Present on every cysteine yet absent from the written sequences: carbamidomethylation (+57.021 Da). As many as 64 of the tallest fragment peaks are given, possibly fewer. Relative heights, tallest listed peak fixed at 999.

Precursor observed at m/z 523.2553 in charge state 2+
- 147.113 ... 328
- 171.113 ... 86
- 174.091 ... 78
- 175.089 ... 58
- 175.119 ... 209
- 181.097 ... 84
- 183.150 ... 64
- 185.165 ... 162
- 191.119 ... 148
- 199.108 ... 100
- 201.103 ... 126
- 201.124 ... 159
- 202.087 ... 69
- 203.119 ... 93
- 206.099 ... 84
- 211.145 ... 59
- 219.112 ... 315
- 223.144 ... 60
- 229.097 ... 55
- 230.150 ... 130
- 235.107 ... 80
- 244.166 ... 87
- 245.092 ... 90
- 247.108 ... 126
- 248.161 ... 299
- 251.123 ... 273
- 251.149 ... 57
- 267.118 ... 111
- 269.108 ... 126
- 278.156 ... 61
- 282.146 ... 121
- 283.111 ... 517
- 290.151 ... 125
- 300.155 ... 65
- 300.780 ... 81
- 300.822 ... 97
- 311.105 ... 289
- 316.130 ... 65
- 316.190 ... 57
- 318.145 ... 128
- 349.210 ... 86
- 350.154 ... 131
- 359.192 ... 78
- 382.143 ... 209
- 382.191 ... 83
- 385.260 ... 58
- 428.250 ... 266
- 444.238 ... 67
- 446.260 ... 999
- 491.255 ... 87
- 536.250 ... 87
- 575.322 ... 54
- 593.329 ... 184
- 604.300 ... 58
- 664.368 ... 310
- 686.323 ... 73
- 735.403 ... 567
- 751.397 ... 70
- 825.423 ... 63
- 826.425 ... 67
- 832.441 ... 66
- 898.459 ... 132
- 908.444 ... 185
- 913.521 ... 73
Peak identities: none made
Match: no confident match

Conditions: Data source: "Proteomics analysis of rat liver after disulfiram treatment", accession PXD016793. Organism of origin: Rattus norvegicus. Experimental condition: strain: Sprague-Dawley; material: liver; treatment: none (standard diet alone); dose: 0 mg/kg body weight; medium: standard diet; time: 12 weeks. Protease: trypsin. Peptides were fragmented with HCD and the spectra were recorded on Q Exactive.